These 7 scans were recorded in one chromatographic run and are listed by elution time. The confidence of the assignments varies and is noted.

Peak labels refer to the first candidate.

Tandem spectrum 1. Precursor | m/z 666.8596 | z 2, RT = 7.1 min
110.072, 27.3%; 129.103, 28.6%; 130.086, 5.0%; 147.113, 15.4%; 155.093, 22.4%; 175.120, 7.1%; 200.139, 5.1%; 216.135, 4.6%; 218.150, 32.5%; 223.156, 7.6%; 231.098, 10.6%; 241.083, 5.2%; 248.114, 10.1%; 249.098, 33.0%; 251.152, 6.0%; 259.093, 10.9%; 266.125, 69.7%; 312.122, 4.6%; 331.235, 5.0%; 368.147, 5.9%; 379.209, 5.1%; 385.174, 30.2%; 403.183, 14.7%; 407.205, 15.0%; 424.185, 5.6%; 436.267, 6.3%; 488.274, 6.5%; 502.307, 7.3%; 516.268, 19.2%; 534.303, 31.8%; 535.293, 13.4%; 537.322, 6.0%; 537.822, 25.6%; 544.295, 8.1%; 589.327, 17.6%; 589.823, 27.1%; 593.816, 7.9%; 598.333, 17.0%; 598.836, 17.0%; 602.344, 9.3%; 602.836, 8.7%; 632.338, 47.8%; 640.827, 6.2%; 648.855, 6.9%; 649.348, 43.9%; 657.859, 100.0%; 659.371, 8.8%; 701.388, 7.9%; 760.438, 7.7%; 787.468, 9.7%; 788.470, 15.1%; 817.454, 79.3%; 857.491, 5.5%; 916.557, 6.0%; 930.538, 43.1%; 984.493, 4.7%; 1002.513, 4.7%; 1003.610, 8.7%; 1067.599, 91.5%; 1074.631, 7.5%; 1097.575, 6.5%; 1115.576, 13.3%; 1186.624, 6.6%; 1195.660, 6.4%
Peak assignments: y1 (175.120); y6 (632.338); y7 (760.438); y8 (817.454); y9 (930.538); y10 (1067.599); y10^2 (534.303); y11 (1195.660); y11^2 (598.333); b2 (266.125); b3 (403.183); b4 (516.268); b6 (701.388); y11-18^2 (589.327); y11-17^2 (589.823); b2-18 (248.114); b2-17 (249.098); b3-18 (385.174); a4 (488.274); precursor-18^2 (657.859); HI-28 internal (223.156); HI internal (251.152); QHI internal (379.209); HIGK internal (436.267); imm. H (110.072); y11^2 13C (598.836)
Peptide: HQHIGKPSSVSR
Estimated confidence: 0.50
Other contenders: HQHLGKPSSVSR (0.50)
I/L variants: identical fragment masses.
Precursor neutral mass: 1331.705 Da

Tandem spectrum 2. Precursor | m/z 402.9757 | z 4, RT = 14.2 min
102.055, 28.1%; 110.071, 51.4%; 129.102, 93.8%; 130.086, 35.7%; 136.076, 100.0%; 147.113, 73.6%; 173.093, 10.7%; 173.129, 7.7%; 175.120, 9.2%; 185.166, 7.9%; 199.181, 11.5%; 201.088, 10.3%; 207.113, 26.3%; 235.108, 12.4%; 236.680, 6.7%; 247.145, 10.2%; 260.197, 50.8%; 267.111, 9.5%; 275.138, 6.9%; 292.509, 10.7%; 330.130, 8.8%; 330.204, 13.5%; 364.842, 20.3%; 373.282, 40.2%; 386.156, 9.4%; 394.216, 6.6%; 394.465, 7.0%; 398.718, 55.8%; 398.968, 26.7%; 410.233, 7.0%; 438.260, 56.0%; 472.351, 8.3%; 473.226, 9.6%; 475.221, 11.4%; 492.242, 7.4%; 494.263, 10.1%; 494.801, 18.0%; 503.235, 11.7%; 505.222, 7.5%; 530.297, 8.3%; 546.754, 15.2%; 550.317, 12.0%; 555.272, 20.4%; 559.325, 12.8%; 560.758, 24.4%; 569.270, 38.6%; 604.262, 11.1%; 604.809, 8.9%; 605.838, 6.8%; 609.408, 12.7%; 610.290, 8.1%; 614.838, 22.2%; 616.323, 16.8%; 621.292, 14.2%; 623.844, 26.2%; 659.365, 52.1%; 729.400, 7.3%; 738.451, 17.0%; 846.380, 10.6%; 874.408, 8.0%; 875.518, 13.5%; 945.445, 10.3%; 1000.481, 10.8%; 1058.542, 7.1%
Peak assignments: y1 (147.113); y2 (260.197); y3 (373.282); y4 (472.351); y4^2 (236.680); y5 (609.408); y6 (738.451); y7 (875.518); y7^2 (438.260); y7^3 (292.509); y8^2 (494.801); y8^3 (330.204); y9^2 (559.325); y10^2 (623.844); y11^2 (659.365); y12^3 (494.263); b4 (492.242); b5 (621.292); b8 (1000.481); b9^2 (569.270); y1-18 (129.102); y1-17 (130.086); y9-18^2 (550.317); y10-18^2 (614.838); b2-17 (275.138); b4-17 (475.221); b5-17 (604.262); b9-17^2 (560.758); b10-17^2 (610.290); precursor-17^4 (398.718); AE-28 internal (173.093); AE internal (201.088); YA-28 internal (207.113); YA internal (235.108); HE internal (267.111); AEE internal (330.130); HEHV internal (503.235); imm. E (102.055); imm. H (110.071); imm. Y (136.076); precursor-17^4 13C (398.968)
Peptide: KYAEEIHEHVIIK
Estimated confidence: 0.99
Other contenders: none
Cleavages seen: 12 of 12; Precursor neutral mass: 1607.874 Da

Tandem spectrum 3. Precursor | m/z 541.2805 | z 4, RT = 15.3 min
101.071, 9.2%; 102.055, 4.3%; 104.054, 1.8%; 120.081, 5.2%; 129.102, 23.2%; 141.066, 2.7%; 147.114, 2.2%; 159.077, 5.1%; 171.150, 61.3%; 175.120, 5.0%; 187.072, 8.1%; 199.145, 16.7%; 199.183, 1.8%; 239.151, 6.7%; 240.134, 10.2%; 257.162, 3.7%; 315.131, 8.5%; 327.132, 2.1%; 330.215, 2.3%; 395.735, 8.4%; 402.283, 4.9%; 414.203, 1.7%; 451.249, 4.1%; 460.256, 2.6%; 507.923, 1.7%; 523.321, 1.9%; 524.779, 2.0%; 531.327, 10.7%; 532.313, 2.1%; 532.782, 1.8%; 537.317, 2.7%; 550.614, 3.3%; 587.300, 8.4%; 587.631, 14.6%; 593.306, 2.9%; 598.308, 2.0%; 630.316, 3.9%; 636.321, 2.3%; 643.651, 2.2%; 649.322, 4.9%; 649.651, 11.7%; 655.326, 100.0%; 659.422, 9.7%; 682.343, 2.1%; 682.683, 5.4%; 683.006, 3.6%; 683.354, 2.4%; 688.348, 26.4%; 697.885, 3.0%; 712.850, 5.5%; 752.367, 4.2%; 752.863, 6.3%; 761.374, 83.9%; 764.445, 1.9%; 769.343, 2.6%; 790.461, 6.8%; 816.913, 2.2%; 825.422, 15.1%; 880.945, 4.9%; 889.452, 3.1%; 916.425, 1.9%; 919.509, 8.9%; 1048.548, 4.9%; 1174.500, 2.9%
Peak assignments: y1 (175.120); y3 (402.283); y4 (531.327); y5 (659.422); y5^2 (330.215); y6 (790.461); y6^2 (395.735); y7 (919.509); y7^2 (460.256); y8 (1048.548); y8^2 (524.779); y9^2 (598.308); y10^2 (655.326); y11^2 (712.850); y12^2 (761.374); y12^3 (507.923); y13^2 (825.422); y13^3 (550.614); y14^2 (889.452); y14^3 (593.306); y15^3 (636.321); y17^3 (688.348); b2 (199.145); b16^3 (630.316); y2-17 (257.162); y7-18^2 (451.249); y12-18^2 (752.367); y12-17^2 (752.863); y13-17^2 (816.913); y14-17^2 (880.945); a2 (171.150); GE-28 internal (159.077); GE internal (187.072); GEQ internal (315.131); PDN internal (327.132); VGEQ internal (414.203); imm. Q (101.071); imm. E (102.055); imm. M (104.054); imm. F (120.081)
Peptide: VVGEQKPDNFEEMKEKVR
Estimated confidence: 0.99
Other contenders: none
Cleavages seen: 17 of 17; Precursor neutral mass: 2161.093 Da

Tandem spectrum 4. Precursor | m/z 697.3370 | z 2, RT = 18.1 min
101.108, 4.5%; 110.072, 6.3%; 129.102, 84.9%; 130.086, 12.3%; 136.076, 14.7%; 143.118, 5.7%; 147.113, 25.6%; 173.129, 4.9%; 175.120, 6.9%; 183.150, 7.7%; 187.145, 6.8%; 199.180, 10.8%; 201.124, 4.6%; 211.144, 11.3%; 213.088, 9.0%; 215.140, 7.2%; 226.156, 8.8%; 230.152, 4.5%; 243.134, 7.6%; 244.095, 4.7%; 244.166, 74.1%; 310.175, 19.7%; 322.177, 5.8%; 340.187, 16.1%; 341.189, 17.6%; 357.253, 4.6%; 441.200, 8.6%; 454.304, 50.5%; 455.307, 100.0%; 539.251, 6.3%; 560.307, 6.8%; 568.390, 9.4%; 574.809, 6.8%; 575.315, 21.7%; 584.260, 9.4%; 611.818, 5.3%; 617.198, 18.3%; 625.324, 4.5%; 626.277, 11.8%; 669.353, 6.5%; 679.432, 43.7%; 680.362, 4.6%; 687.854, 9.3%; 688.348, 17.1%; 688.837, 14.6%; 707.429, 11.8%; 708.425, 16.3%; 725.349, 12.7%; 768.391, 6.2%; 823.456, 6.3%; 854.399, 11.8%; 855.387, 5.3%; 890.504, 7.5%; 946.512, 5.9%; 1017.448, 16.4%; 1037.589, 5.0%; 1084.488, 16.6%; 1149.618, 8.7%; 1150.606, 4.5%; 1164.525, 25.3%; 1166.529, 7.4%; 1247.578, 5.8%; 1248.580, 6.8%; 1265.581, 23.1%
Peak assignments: y1 (147.113); y2 (310.175); y4 (539.251); y5 (626.277); y6 (725.349); y7 (854.399); y8 (1017.448); y9 (1164.525); y10 (1265.581); b2 (230.152); b6 (768.391); b9 (1084.488); b10 (1247.578); y1-18 (129.102); y1-17 (130.086); a1 (101.108); imm. Y (136.076); b10 13C (1248.580)
Peptide: KTFYEVSNDYK
Estimated confidence: 0.99
Other contenders: none
Cleavages seen: 9 of 10; Precursor neutral mass: 1392.659 Da

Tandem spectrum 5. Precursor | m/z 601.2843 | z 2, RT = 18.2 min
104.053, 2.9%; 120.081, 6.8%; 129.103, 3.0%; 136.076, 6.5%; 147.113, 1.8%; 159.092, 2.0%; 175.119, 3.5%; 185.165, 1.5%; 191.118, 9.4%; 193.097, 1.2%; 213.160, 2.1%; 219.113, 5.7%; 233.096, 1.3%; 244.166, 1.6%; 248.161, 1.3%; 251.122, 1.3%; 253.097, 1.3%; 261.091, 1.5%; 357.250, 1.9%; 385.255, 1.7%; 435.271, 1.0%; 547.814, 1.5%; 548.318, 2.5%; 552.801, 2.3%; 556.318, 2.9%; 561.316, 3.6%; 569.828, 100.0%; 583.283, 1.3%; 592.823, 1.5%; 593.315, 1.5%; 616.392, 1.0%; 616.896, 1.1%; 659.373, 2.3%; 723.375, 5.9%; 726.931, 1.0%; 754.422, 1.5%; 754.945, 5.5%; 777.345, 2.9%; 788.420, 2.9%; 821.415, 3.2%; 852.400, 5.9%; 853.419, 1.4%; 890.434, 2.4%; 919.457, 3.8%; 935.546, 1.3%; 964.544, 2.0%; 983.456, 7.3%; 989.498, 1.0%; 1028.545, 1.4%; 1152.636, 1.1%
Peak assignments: y1 (147.113); y2 (248.161); y6 (723.375); y8 (983.456); b2 (219.113); y1-18 (129.103); y6-64 (659.373); y7-64 (788.420); y8-64 (919.457); a2 (191.118); imm. M (104.053); imm. F (120.081)
Peptide: AFMESQM[Oxidation]ITK
Estimated confidence: 0.99
Other contenders: none
Cleavages seen: 4 of 9; Precursor neutral mass: 1200.554 Da

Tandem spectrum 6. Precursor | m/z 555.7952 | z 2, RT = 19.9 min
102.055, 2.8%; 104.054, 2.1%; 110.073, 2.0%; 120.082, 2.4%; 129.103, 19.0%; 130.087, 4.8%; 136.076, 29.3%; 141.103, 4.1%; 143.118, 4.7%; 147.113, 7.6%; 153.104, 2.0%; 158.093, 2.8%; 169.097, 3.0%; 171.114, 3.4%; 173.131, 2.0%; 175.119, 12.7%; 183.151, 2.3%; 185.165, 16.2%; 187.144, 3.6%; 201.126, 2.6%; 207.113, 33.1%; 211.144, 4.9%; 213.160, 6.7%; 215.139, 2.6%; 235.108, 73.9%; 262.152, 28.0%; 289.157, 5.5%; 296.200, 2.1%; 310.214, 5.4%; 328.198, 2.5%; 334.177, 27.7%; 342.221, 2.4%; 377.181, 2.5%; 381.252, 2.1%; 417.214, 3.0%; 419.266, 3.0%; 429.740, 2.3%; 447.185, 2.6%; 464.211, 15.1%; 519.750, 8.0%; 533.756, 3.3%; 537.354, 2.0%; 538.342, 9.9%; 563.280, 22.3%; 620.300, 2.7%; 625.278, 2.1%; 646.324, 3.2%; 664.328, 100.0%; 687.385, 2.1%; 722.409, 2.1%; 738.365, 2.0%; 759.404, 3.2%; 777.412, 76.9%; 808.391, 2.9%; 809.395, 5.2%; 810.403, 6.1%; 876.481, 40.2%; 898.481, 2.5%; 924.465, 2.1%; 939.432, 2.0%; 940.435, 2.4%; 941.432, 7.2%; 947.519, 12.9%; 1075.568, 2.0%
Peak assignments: y1 (175.119); y2 (262.152); y3 (377.181); y4 (464.211); y5 (563.280); y6 (664.328); y7 (777.412); y8 (876.481); y9 (947.519); b2 (235.108); b3 (334.177); y1-17 (158.093); y4-17 (447.185); y7-18 (759.404); y8-18^2 (429.740); a2 (207.113); AV-28 internal (143.118); AV internal (171.114); TV-28 internal (173.131); VI-28 internal (185.165); IT-28 internal (187.144); TV internal (201.126); VI internal (213.160); IT internal (215.139); imm. Y (136.076)
Peptide: YAVITVSDSR
Estimated confidence: 0.99
Other contenders: none
Cleavages seen: 9 of 9; Precursor neutral mass: 1109.576 Da

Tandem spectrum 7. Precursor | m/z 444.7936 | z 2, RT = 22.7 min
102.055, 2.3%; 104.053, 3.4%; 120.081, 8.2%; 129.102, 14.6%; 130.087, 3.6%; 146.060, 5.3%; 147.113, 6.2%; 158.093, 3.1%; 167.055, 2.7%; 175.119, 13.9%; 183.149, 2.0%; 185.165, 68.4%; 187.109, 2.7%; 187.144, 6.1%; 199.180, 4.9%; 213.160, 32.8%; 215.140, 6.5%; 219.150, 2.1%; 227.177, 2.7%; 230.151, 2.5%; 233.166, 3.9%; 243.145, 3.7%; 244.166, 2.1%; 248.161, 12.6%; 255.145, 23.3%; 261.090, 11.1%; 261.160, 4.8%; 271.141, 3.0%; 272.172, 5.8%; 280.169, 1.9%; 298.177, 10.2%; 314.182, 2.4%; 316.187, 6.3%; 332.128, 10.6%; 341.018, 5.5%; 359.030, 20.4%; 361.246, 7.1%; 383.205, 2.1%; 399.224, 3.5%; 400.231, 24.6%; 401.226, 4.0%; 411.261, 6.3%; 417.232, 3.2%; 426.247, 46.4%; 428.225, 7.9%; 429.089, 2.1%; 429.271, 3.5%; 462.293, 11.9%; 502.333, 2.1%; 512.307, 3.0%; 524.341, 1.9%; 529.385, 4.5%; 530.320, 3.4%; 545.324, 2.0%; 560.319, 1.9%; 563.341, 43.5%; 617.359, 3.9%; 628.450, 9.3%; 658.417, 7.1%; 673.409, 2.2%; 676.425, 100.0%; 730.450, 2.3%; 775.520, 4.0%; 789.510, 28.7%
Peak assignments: y1 (147.113); y2 (248.161); y3 (361.246); y4 (462.293); y5 (563.341); y6 (676.425); y7 (789.510); b2 (213.160); y1-18 (129.102); y1-17 (130.087); y2-18 (230.151); y6-18 (658.417); a2 (185.165); IT-28 internal (187.144); LI-28 internal (199.180); IT internal (215.140); LI internal (227.177); ITT-18 internal (298.177); ITT internal (316.187); LITT internal (429.271)
Peptide: VLITTLTK
Estimated confidence: 0.99
Other contenders: none
Cleavages seen: 7 of 7; Precursor neutral mass: 887.573 Da

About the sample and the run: The study's record names Nitratidesulfovibrio vulgaris str. Hildenborough and Methanococcus maripaludis S2. The study examines how membrane proteins change when the methanogenic archaeon Methanococcus maripaludis grows in syntrophic coculture with the bacterium Desulfovibrio vulgaris. Monocultures of each partner and cocultures were grown anaerobically in CCMA medium to stationary phase, in 5 biological replicates each, and analysed by label-free proteomics. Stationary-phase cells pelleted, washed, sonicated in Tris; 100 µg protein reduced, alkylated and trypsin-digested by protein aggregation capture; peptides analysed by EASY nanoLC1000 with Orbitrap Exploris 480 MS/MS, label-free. Recorded for this sample: treatment: monoculture; material: whole cells; medium: CCMA medium, anaerobic, 37 °C; time: stationary phase. Cleavage enzyme: trypsin. Acquisition details: instrument Orbitrap Exploris 480, fragmentation HCD.